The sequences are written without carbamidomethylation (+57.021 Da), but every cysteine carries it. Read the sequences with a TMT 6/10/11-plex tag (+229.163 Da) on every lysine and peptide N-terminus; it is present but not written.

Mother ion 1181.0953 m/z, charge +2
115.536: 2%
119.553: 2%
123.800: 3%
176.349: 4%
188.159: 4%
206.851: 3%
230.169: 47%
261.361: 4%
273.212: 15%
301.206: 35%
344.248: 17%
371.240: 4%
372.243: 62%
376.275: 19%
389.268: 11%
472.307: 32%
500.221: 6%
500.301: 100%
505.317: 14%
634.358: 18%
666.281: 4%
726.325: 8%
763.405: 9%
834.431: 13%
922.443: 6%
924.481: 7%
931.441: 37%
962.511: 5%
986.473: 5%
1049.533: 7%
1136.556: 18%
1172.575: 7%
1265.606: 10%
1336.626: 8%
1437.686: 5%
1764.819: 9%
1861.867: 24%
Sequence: AAQPPTETAESSQAEEEK
Estimated confidence: 99%
Runners-up: n/a
Formula: C93[13C]8H163N23[15N]2O39
Backbone bonds with an ion: 15 of 17
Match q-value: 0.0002
Protein: Neuromodulin (Gap43, P06837)
Residues: 182-199
Organism: Mus musculus
Residues whose order the peaks leave open: P5-E7
Annotation:
* 376.275 = y1
* 505.317 = y2
* 634.358 = y3
* 763.405 = y4
* 834.431 = y5
* 962.511 = y6
* 1049.533 = y7
* 1136.556 = y8
* 1265.606 = y9
* 1336.626 = y10
* 1437.686 = y11
* 1764.819 = y14
* 1861.867 = y15
* 931.441 = y15 2+
* 301.206 = b1
* 372.243 = b2
* 500.301 = b3
* 924.481 = b7
* 922.443 = y15-H2O 2+
* 986.473 = y16-H2O 2+
* 273.212 = a1
* 344.248 = a2
* 472.307 = a3
* 1172.575 = parent-NH3 2+
* 230.169 = tag ion

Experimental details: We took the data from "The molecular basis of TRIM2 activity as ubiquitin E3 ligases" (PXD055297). The study's record names Homo sapiens and Mus musculus. The sample: method: TMT isobaric labelling, high pH reversed-phase fractionation, nanoLC-MS/MS DDA; fraction: fraction 3. Protease: trypsin. Spectra were acquired by HCD fragmentation.